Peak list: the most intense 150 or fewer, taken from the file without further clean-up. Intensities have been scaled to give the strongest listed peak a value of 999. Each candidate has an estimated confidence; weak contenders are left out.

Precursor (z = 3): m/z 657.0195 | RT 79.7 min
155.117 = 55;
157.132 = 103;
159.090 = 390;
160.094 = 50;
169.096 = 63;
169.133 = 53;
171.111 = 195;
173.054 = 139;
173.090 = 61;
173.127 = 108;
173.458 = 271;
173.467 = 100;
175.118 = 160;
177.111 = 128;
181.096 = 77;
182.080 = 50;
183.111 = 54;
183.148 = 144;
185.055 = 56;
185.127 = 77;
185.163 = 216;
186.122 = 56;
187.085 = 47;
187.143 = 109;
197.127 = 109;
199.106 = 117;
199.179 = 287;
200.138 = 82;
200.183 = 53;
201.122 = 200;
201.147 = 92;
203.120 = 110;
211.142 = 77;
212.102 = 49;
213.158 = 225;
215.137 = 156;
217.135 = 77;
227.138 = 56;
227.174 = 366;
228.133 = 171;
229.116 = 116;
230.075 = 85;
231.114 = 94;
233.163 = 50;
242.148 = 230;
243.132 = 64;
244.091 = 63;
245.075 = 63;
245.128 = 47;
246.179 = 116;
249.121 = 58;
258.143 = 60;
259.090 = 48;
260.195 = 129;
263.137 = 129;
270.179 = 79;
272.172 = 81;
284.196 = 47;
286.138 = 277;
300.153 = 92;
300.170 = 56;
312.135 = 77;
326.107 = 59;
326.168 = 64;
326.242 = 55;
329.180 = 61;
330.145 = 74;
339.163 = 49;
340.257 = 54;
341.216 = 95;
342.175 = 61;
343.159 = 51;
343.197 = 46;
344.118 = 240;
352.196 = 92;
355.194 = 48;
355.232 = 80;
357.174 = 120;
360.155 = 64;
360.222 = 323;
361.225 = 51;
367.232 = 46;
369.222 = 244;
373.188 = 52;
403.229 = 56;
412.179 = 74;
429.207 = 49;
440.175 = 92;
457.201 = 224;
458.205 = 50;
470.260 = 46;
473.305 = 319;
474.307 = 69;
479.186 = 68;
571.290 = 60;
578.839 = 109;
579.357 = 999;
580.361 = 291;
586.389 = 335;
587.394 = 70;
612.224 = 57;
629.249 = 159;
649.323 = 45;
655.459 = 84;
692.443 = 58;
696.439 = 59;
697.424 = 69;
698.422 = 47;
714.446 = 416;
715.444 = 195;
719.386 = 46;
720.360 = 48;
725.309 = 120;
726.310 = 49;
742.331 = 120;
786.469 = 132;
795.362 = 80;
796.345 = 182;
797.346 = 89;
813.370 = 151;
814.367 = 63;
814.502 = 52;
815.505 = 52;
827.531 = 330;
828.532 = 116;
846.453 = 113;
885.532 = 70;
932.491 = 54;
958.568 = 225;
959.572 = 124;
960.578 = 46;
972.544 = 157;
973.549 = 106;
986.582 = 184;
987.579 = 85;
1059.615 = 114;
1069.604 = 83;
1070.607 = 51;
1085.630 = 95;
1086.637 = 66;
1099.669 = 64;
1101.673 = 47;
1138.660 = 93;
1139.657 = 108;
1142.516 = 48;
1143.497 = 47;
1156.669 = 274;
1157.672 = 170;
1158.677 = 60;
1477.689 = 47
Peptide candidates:
- DGGNLGDLAPTMLQLLNVK - 99%
Molecular formula: C85H145N23O28S; Mass error: +0.8 ppm; Bonds covered: 15 of 18; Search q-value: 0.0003; Residues the ladder does not order: D1-G2, G6-D7, V18-K19
Fragment matches:
173.054 → b2
230.075 → b3
246.179 → y2
286.138 → internal-LGD
300.153 → internal-DLA
312.135 → internal-PTM-H2O
326.107 → b4-H2O
330.145 → internal-PTM
341.216 → internal-LLN
342.175 → internal-GGNL
343.197 → y3-NH3
344.118 → b4
355.232 → internal-LQL
357.174 → internal-GDLA
360.222 → y3
361.225 → y3 isotope
373.188 → internal-MLQ
429.207 → a5
440.175 → b5-NH3
457.201 → b5
458.205 → b5 isotope
473.305 → y4
474.307 → y4 isotope
571.290 → internal-PTMLQ
578.839 → y10++
586.389 → y5
587.394 → y5 isotope
612.224 → b7-NH3
629.249 → b7
697.424 → y6-NH3
698.422 → y6-NH3 isotope
714.446 → y6
715.444 → y6 isotope
725.309 → b8-NH3
726.310 → b8-NH3 isotope
742.331 → b8
795.362 → b9-H2O
796.345 → b9-NH3
797.346 → b9-NH3 isotope
813.370 → b9
814.367 → b9 isotope
827.531 → y7
828.532 → y7 isotope
958.568 → y8
959.572 → y8 isotope
960.578 → y8 2nd isotope
1059.615 → y9
1138.660 → y10-H2O
1139.657 → y10-H2O isotope
1142.516 → b12
1156.669 → y10
1157.672 → y10 isotope
1158.677 → y10 2nd isotope

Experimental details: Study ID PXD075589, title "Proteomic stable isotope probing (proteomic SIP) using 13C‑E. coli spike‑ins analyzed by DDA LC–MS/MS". Recorded for this sample: organism: mouse gut microbiome with Escherichia coli spike-in; material: feces peptides spiked with E. coli peptides; treatment: 13C-labeled E. coli peptide spike-in; dose: 50 atom% 13C. Protein cleavage by trypsin. MS2 spectra: HCD, acquired on Orbitrap Fusion.